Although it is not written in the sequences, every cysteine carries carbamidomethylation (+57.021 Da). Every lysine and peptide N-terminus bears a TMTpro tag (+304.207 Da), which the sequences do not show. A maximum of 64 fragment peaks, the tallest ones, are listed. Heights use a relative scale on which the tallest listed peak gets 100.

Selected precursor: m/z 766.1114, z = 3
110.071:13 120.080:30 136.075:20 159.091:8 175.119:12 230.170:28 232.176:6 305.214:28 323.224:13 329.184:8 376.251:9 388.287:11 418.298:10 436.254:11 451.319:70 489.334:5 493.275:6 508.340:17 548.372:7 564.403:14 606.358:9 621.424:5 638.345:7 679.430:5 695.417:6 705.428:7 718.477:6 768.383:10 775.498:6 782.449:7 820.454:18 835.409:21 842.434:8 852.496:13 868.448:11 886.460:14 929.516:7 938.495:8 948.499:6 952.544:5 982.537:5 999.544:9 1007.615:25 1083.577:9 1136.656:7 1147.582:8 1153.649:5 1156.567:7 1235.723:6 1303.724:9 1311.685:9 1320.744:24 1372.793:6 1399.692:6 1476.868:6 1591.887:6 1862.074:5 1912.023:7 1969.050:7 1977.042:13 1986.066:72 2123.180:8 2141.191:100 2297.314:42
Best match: MGLVDQLVEPLGPGIK plus a sodium ion in place of a proton (+21.982 Da), site not determined 0.90
Protein: Trifunctional enzyme subunit alpha, mitochondrial (Hadha, Q8BMS1) | Residues: 215-230 | Protein's organism: Mus musculus
What each peak is:
305.214	intact tag
436.254	b1
451.319	y1
493.275	b2
564.403	y2
606.358	b3
621.424	y3
705.428	b4
718.477	y4
775.498	y5
820.454	b5
1136.656	y8
1235.723	y9
1311.685	b9
1476.868	y11
1591.887	y12

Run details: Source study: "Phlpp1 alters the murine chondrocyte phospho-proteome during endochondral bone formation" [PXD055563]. The biological source of the sample is Mus musculus. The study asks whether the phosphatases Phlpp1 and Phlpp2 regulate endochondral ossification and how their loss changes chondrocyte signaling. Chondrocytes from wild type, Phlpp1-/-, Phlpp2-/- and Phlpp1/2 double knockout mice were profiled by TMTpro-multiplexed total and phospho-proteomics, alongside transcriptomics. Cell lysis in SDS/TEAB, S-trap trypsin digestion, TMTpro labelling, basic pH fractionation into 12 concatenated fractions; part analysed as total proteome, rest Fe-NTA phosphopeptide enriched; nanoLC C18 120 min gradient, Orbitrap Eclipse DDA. Conditions of this sample: material: chondrocytes; extract: total protein (unenriched); fraction: 01. The protease here was trypsin.